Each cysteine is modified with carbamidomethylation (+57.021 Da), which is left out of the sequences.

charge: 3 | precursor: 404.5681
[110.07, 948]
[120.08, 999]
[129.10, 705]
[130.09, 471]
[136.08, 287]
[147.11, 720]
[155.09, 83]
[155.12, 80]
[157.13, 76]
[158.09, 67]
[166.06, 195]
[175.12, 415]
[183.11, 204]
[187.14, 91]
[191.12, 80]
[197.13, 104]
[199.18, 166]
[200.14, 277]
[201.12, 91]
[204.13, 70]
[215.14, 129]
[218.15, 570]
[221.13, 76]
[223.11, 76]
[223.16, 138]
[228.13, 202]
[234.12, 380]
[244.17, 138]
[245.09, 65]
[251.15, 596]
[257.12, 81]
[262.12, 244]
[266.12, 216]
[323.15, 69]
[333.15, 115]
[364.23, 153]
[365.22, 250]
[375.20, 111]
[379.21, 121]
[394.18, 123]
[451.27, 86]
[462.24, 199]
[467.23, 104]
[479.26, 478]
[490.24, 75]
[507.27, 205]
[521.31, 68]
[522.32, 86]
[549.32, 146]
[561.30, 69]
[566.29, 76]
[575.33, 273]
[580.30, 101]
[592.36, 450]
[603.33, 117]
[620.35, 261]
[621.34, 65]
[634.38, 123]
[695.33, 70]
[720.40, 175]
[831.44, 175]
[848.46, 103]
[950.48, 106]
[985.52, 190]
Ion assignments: 110.07 = imm. H, 120.08 = imm. F, 129.10 = y1-H2O, 130.09 = y1-NH3, 147.11 = y1, 183.11 = y3^2, 199.18 = a2, 200.14 = y2-H2O, 201.12 = y2-NH3, 218.15 = y2, 223.16 = int(LH-CO), 228.13 = int(IN), 234.12 = int(NF-CO), 251.15 = int(LH), 257.12 = int(QGA), 262.12 = int(NF), 266.12 = int(HQ), 323.15 = int(HQG), 364.23 = b3, 365.22 = y3, 375.20 = int(INF), 379.21 = int(LHQ), 394.18 = int(HQGA), 462.24 = y4-NH3, 479.26 = y4, 549.32 = b5, 592.36 = a6, 603.33 = b6-NH3, 620.35 = b6, 720.40 = y7, 831.44 = y8-NH3, 848.46 = y8, 985.52 = y9
Interpretation: LLHQGAINFAK
Certainty: 0.99
Formula: C56H90N16O14
Calculated monoisotopic mass: 1210.6822 Da
Mass error: +0.2 ppm
Bonds covered: 9 of 10
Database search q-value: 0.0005
Stretches of unproven order: none

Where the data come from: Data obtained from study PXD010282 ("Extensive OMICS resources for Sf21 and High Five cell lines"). Organisms in this study: Spodoptera frugiperda and Trichoplusia ni. Enzyme: trypsin. The software merged each recognised isotope cluster into one peak at charge 1.